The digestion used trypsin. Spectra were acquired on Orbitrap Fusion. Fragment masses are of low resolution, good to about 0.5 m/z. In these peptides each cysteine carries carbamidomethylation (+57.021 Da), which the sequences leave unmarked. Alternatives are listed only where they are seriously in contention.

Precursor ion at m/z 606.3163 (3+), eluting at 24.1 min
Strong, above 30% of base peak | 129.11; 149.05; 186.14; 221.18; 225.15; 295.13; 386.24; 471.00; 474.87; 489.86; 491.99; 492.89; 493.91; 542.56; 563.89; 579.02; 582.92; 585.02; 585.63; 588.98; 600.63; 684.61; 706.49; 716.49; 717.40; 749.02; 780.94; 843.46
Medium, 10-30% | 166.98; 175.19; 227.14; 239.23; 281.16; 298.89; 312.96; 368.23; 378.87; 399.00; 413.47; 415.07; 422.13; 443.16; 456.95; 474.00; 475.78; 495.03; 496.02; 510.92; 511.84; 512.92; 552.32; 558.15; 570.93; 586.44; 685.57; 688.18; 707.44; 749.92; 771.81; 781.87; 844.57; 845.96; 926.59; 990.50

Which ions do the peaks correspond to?
y1 +R 175.19, y6 706.49, y7 +H 843.46, y8 +M(ox) 990.50, y9²⁺ +L 552.32, y12²⁺ +SAI 688.18, y13²⁺ +G 716.49, y14²⁺ +E 780.94, y15³⁺ +K 563.89, y16³⁺ +G 582.92, b2 +AG 129.11, b4 +KE 386.24, b5 +G 443.16, b3-H2O 239.23, b4-H2O 368.23, precursor-H2O³⁺ 600.63, y6+i 707.44, y7+i 844.57

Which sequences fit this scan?
  AGKEGSAILM(ox)HTSSQKR [0.99]

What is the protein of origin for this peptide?
DEAD-box ATP-dependent RNA helicase 3, chloroplastic (RH3, Q8L7S8), residues 444 to 460; it is shared, with other genes numbering 3.

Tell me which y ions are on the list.
y1, y6, y7, y8, y9, y12, y13, y14, y15 and y16.